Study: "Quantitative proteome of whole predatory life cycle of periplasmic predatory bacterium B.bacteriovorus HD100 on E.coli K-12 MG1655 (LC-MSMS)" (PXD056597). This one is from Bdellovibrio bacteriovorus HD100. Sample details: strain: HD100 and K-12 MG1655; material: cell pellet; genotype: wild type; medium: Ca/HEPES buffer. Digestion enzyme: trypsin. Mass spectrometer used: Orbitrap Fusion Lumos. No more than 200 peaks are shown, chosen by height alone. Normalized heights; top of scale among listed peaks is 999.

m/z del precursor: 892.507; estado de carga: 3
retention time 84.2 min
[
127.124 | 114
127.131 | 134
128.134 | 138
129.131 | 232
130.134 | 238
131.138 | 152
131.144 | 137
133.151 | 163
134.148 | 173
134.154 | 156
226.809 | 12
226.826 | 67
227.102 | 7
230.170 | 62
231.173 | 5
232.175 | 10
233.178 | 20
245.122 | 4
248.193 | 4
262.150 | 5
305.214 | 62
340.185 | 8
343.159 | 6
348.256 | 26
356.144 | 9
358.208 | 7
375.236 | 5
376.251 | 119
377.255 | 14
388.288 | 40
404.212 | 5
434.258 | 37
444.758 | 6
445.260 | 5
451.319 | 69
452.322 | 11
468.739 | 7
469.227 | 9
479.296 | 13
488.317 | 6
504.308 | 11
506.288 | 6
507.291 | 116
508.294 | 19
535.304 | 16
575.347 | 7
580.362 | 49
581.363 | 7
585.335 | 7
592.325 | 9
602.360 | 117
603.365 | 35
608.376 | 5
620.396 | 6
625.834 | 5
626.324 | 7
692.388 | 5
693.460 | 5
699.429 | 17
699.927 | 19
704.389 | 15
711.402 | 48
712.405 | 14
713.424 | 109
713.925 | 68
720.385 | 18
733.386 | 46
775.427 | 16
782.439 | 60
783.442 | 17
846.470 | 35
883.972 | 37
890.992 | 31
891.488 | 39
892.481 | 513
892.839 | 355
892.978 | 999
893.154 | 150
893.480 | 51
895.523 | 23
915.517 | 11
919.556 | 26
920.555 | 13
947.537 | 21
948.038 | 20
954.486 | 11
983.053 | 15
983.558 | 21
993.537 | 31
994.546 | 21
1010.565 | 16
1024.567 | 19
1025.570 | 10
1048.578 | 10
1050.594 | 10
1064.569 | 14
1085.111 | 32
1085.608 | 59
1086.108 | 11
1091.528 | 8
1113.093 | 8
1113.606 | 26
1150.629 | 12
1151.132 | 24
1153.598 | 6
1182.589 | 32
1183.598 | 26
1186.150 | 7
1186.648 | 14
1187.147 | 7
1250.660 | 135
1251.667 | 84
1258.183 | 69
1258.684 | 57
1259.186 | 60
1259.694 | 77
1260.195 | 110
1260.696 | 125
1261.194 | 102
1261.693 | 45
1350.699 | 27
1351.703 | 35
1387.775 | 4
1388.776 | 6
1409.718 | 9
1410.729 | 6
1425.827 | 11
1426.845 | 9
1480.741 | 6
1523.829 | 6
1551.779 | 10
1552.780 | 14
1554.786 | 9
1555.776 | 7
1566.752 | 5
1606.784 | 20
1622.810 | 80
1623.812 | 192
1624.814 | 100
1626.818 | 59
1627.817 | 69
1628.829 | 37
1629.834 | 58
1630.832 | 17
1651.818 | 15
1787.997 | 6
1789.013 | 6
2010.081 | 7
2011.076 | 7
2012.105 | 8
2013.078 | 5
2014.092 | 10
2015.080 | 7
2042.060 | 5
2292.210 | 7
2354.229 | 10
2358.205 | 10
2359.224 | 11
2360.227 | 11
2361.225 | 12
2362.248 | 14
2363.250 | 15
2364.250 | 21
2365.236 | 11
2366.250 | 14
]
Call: [TMTpro]-AMPELFK[TMTpro]PEEIAMEK[TMTpro]
Chance of being right: 99%
Modified residues: a TMTpro tag on the N-terminus, a TMTpro tag on K7 and a TMTpro tag on K15 | Chemical formula: C103[13C]21H202N20[15N]6O33S2 | Calculated monoisotopic mass: 2674.4896 Da | Share of listed intensity explained: 41% | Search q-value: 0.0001 | From protein: Putative inactivated Zn-dependent peptidase, PMBA ortholog (pmbA, Q6MPA0) | Observed mass: 2674.499 Da | Order not fixed by the main ion series: P3-E4
Assignments:
m/z 127.124: reporter ion
m/z 127.131: reporter ion
m/z 128.134: reporter ion
m/z 129.131: reporter ion
m/z 130.134: reporter ion
m/z 131.138: reporter ion
m/z 131.144: reporter ion
m/z 133.151: reporter ion
m/z 134.148: reporter ion
m/z 134.154: reporter ion
m/z 305.214: cleaved tag
m/z 340.185: PEL internal
m/z 348.256: a1+
m/z 356.144: PEE internal
m/z 376.251: b1+
m/z 377.255: b1+ M+1
m/z 451.319: y1+
m/z 452.322: y1+ M+1
m/z 469.227: PEEI internal
m/z 479.296: a2+
m/z 507.291: b2+
m/z 508.294: b2+ M+1
m/z 580.362: y2+
m/z 581.363: y2+ M+1
m/z 625.834: y8++
m/z 693.460: LFK[TMTpro] internal
m/z 711.402: y3+
m/z 712.405: y3+ M+1
m/z 713.424: b7++
m/z 713.925: b7++ M+1
m/z 733.386: b4+
m/z 782.439: y4+
m/z 783.442: y4+ M+1
m/z 846.470: b5+
m/z 895.523: y5+
m/z 915.517: y10++
m/z 919.556: PELFK[TMTpro] internal
m/z 920.555: PELFK[TMTpro] internal M+1
m/z 947.537: b11++
m/z 948.038: b11++ M+1
m/z 983.053: b12++
m/z 983.558: b12++ M+1
m/z 993.537: b6+
m/z 994.546: b6+ M+1
m/z 1024.567: y6+
m/z 1025.570: y6+ M+1
m/z 1048.578: b13++
m/z 1085.111: y13++
m/z 1085.608: y13++ M+1
m/z 1086.108: y13++ M+2
m/z 1113.093: b14++
m/z 1150.629: y14++
m/z 1151.132: y14++ M+1
m/z 1153.598: y7+
m/z 1250.660: y8+
m/z 1251.667: y8+ M+1
Apparently also in the isolation window: [TMTpro]-ETGQSFLDNILSR (2+), giving y2+ 262.150, y3+ 375.236, y4+ 488.317, b2+ 535.304, b3+ 592.325, y5+ 602.360, b4+ 720.385, b6+ 954.486, y9+ 1064.569, b8+ 1182.589, y12+ 1350.699, b10+ 1409.718